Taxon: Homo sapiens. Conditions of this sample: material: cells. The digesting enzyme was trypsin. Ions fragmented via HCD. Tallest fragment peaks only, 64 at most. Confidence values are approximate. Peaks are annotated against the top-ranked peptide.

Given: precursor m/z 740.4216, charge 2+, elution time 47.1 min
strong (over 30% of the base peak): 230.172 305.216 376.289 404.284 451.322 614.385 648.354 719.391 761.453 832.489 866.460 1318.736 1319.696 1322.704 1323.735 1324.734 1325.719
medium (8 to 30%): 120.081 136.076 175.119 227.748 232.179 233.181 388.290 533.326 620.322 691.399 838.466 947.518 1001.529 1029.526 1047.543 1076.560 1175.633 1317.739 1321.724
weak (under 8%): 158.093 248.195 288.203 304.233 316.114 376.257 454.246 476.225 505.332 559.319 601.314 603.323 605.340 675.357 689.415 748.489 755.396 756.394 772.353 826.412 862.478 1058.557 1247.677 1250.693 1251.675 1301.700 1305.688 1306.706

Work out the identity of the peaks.
451.322,y1 +K[+304.2071]
614.385,y2 +Y
761.453,y3 +F
832.489,y4 +A
947.518,y5 +D
1076.560,y6 +E
404.284,b1 +[+304.2071]-V
533.326,b2 +E
648.354,b3 +D
719.391,b4 +A
866.460,b5 +F
1029.526,b6 +Y
1058.557,y6-H2O
376.289,a1
505.332,a2
691.399,a4
838.466,a5
1001.529,a6
316.114,internal-EDA
120.081,imm. F
136.076,imm. Y
305.216,tag ion

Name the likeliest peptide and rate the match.
[+304.2071]-VEDAFYK[+304.2071], 99%

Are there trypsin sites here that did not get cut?
No missed cleavages.

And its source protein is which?
Mitochondrial transcription rescue factor 1 (MTRES1, Q9P0P8), residues 159 to 165.

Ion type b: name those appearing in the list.
b1, b2, b3, b4, b5 and b6.